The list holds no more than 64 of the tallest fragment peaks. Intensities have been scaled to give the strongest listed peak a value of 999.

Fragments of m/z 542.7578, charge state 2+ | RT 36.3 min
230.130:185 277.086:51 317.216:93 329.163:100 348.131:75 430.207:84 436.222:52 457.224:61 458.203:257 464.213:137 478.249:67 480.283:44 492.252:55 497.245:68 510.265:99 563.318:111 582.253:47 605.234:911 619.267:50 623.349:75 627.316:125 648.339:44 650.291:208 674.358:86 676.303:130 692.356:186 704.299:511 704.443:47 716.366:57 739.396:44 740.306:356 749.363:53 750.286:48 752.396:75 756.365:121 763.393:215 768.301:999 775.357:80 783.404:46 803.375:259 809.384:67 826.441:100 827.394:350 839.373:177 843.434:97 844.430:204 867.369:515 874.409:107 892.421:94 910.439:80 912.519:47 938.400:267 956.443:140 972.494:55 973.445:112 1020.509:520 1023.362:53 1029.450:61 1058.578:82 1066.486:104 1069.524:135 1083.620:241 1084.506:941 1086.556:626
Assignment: no confident match
Neutral mass: 1083.501 Da

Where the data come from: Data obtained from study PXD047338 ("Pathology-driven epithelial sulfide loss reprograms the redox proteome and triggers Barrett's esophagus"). The sample was sourced from Homo sapiens. Recorded for this sample: material: esophageal biopsy. The peptides come from proteins digested with trypsin. The mass spectrometer used for acquisition was timsTOF Pro 2.